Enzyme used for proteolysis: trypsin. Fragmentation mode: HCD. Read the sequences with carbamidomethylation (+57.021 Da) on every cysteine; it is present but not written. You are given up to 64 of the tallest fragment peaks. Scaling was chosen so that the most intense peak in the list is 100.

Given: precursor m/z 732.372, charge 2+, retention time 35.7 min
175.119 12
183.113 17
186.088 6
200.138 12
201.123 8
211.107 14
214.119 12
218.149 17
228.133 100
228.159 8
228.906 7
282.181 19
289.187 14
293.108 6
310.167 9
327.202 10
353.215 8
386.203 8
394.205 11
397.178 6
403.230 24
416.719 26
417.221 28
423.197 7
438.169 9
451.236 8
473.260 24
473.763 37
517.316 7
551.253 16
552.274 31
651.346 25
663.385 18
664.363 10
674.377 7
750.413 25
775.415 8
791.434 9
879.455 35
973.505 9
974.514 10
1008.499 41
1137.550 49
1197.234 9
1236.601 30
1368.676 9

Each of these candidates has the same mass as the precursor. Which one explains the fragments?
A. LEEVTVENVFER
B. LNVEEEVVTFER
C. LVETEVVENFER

B
Ion types: b and y; matched: 2 for A, 10 for B and 2 for C.

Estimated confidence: 0.99
Peaks accounted for: {"175.119": "y1", "183.113": "int VT-H2O", "200.138": "a2", "201.123": "int VT", "211.107": "b2-NH3", "214.119": "int NV", "228.133": "b2", "327.202": "b3", "552.274": "y4", "651.346": "y5", "750.413": "y6", "879.455": "y7", "1008.499": "y8", "1137.550": "y9", "1236.601": "y10"}